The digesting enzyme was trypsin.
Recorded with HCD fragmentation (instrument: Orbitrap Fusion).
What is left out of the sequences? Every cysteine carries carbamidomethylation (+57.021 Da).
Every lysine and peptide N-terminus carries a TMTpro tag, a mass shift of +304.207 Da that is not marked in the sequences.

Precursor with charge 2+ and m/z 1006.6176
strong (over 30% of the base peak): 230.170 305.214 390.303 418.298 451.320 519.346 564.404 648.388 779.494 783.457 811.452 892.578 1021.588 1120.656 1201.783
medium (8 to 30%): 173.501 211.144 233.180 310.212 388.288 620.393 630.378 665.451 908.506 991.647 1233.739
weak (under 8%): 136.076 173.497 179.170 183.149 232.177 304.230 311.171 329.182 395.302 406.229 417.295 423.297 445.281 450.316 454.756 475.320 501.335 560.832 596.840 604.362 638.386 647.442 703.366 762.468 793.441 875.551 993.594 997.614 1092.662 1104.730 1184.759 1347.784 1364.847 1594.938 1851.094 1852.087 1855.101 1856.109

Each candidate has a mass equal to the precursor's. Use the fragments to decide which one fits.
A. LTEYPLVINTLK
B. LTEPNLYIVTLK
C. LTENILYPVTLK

A, peptide LTEYPLVINTLK.

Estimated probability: 0.99
Assignments:
- b4, 811.452
- b3, 648.388
- y1, 451.320
- b1, 418.298
- tag ion, 305.214
- y4, 779.494
- y5, 892.578
- y8, 1201.783
- y2, 564.404
- b6, 1021.588
- a1, 390.303
- b2, 519.346
- a4, 783.457
- b7, 1120.656
- y3, 665.451
- internal PLV, 310.212
- a3, 620.393
- y6, 991.647
- b8, 1233.739
- internal PL, 211.144
- b3-H2O, 630.378
- b5, 908.506
- a6, 993.594
- a7, 1092.662
- internal INT-H2O, 311.171
- y9, 1364.847
- y4-NH3, 762.468
- Imm-Y, 136.076
- internal PLVI, 423.297
- internal PL-CO, 183.149
- b9, 1347.784
- precursor-H2O^2, 997.614
- y8-NH3, 1184.759
- internal PLVINT, 638.386
- internal INT, 329.182
- y11, 1594.938
- y3-H2O, 647.442
- y5-NH3, 875.551
- b4-H2O, 793.441
- y7, 1104.730
- b2-H2O, 501.335